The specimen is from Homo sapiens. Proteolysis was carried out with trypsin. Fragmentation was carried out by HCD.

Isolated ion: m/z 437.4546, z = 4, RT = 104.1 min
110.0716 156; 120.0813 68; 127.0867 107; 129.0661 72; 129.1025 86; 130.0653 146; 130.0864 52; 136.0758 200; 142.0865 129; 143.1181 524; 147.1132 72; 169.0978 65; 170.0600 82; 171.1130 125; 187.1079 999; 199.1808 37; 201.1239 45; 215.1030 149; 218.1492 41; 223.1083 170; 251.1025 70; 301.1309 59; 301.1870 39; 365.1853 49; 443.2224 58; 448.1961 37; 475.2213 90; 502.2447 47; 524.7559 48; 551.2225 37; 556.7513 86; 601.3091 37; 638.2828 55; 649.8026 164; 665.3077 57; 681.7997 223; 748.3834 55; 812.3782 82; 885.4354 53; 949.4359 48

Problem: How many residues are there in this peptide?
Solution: A total of 14 residues.

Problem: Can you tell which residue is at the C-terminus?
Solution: K = lysine.

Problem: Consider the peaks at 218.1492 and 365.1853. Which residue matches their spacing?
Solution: Gap 147.0361: methionine (M) with oxidation, residue mass 147.0354.

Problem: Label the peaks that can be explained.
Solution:
110.07 → imm H
120.08 → imm F
129.10 → y1-H2O
130.09 → y1-NH3
136.08 → imm Y
143.12 → int VA-CO
147.11 → y1
171.11 → int VA
187.11 → a2
201.12 → y2-NH3
215.10 → b2
218.15 → y2
223.11 → int SY-CO
251.10 → int SY
301.13 → int YH
301.19 → y3-CH4SO
365.19 → y3
443.22 → y7-CH4SO++
448.20 → int YHF
475.22 → y7++
502.24 → y4
524.76 → y8-CH4SO++
551.22 → int SYYH
556.75 → y8++
601.31 → y5-CH4SO
638.28 → y9++
649.80 → y10-CH4SO++
665.31 → y5
681.80 → y10++
748.38 → y6-CH4SO
812.38 → y6
885.44 → y7-CH4SO
949.44 → y7

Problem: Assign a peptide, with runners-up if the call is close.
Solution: DVAVSYYHFYHM(+15.99)AK
Confidence in the match: very high, 99%
Other possibilities: none

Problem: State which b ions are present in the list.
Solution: b2.

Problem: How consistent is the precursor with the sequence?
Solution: The m/z calculates to 437.4541, so the error is +1.2 ppm.